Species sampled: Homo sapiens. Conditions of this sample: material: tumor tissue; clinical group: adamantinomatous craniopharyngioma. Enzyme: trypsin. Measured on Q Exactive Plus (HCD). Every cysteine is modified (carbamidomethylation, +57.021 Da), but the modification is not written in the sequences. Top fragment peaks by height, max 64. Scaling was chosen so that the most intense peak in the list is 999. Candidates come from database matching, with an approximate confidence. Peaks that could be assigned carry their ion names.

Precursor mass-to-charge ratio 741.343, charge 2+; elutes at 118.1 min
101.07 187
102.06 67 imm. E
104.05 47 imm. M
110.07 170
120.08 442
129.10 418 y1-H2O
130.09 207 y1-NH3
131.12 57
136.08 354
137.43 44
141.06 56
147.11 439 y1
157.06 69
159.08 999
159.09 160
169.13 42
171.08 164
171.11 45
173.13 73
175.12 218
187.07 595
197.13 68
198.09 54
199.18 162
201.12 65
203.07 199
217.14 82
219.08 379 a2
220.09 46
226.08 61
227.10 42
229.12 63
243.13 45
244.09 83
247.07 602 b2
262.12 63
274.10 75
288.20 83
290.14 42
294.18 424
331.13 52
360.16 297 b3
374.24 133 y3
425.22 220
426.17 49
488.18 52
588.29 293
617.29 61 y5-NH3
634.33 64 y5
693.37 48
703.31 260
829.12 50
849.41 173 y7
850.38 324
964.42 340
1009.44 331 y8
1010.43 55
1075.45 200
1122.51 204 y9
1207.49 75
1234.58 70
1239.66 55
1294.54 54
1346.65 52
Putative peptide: DMLLCTNMENLK
Reliability: 99%
Mods: only the fixed ones; Formula: C60H104N16O21S3; Theoretical neutral mass: 1480.6724 Da; Explained intensity: 31%; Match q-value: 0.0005; Precursor neutral mass: 1480.671 Da